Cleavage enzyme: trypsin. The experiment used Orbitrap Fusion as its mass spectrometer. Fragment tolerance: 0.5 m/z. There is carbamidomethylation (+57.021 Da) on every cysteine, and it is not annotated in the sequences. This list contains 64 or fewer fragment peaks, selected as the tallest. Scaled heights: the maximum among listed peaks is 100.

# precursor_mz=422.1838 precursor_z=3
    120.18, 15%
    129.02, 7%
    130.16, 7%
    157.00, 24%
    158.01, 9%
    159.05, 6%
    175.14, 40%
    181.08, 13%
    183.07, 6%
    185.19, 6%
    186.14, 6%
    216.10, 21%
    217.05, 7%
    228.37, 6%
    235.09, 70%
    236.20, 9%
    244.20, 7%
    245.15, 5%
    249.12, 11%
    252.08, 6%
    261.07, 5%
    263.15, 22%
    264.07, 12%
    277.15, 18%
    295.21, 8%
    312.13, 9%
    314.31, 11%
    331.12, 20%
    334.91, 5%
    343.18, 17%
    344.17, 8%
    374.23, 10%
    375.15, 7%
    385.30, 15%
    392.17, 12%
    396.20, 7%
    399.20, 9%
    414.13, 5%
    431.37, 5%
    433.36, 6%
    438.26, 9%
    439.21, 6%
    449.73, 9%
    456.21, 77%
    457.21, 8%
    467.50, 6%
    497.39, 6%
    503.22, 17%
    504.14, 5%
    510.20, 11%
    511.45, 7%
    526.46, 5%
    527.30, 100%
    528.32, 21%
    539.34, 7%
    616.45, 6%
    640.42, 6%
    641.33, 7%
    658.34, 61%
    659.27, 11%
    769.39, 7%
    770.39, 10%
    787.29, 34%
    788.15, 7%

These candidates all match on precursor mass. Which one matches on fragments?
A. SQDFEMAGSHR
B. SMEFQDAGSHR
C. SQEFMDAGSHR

A. Count of matched b and y ions: 13 for A, 10 for B and 9 for C.

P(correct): 0.99
Marked peaks: 120.18 is imm(F), 175.14 is y(1), 216.10 is b(2), 263.15 is y(7)^3, 312.13 is y(2), 331.12 is b(3), 385.30 is y(7)-H2O^2, 396.20 is b(7)-H2O^2, 399.20 is y(3), 438.26 is y(4)-H2O, 456.21 is y(4), 457.21 is y(4) iso1, 510.20 is y(5)-NH3, 527.30 is y(5), 528.32 is y(5) iso1, 641.33 is y(6)-NH3, 658.34 is y(6), 659.27 is y(6) iso1, 769.39 is y(7)-H2O, 787.29 is y(7), 788.15 is y(7) iso1